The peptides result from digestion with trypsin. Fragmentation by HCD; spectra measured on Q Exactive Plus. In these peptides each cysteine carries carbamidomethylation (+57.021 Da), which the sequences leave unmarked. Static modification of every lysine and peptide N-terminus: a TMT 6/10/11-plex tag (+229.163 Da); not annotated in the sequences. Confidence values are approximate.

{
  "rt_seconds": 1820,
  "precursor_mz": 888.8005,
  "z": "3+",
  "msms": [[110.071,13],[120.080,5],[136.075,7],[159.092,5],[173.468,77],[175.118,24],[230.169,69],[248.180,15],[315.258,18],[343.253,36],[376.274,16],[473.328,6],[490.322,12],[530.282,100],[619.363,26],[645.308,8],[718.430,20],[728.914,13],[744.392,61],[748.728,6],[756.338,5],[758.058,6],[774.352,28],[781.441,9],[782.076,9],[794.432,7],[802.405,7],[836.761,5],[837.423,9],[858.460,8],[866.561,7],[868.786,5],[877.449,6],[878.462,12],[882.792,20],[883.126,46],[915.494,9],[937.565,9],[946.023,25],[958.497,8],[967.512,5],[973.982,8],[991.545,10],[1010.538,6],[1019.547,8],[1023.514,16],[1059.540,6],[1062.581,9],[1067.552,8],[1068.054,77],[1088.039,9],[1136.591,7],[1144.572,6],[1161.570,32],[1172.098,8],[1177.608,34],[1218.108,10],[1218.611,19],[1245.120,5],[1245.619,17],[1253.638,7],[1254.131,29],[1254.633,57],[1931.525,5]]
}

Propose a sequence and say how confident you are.
IFEVCLADLQKDEDHAFR - confident

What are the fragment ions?
110.071 immonium H
120.080 immonium F
175.118 y1
230.169 intact tag
315.258 a1
343.253 b1
490.322 b2
530.282 y4
619.363 b3
645.308 y5
718.430 b4
744.392 y10++
756.338 y6-H2O
774.352 y6
837.423 y12++
878.462 b5
882.792 precursor-H2O+++
883.126 precursor-NH3+++
946.023 b12++
973.982 y14++
991.545 b6
1010.538 b13++
1023.514 y15++
1059.540 b14-NH3++
1062.581 b7
1068.054 b14++
1088.039 y16++
1136.591 b15++
1161.570 y17++
1172.098 b16++
1177.608 b8

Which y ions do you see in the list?
y1, y4, y5, y6, y10, y12, y14, y15, y16 and y17.